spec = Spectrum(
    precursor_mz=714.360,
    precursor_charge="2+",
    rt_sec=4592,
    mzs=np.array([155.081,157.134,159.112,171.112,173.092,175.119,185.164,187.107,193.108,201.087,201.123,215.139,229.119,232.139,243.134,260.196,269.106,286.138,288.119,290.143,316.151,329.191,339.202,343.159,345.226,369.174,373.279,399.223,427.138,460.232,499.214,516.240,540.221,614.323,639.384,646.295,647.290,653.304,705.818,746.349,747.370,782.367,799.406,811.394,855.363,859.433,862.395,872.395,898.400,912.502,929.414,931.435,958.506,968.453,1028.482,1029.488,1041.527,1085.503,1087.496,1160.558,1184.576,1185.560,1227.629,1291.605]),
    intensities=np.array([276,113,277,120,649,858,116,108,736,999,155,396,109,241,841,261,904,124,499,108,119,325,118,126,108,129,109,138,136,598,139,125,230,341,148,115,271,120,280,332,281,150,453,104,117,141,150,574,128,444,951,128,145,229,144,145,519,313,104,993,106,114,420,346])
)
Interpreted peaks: 201.087 b2; 173.092 a2; 1041.527 y8; 288.119 b3; 799.406 y6; 912.502 y7; 1227.629 y10; 614.323 y10++; 260.196 y2; 540.221 int ELC[Carbamidomethyl]H; 639.384 y5; 427.138 int C[Carbamidomethyl]HE; 369.174 b4-H2O; 516.240 b5; 316.151 int ESV; 373.279 y3
Call: AESVELC[Carbamidomethyl]HELLK (95%)
PTMs: carbamidomethylation on C7
Monoisotopic mass: 1426.7126 Da
Matched intensity: 29%
Backbone bonds with an ion: 8 of 11
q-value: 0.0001
Order taken from the database: A1-E2, H8-E9, L11-K12
Likely interfering peptide: IEVGVGPEADMPGR (2+), giving 175.119 y1; 232.139 y2; 243.134 b2; 329.191 y3; 399.223 b4; 460.232 y4; 646.295 y6; 872.395 y8; 929.414 y9; 1028.482 y10; 1085.503 y11; 1184.576 y12

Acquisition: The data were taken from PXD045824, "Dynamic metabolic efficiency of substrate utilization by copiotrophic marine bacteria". Species in the dataset: Alteromonas macleodii and Ruegeria pomeroyi DSS-3. The sample: strain: DSS-3; material: cells; medium: acetate. The sample was digested using trypsin. Measured on Orbitrap Fusion.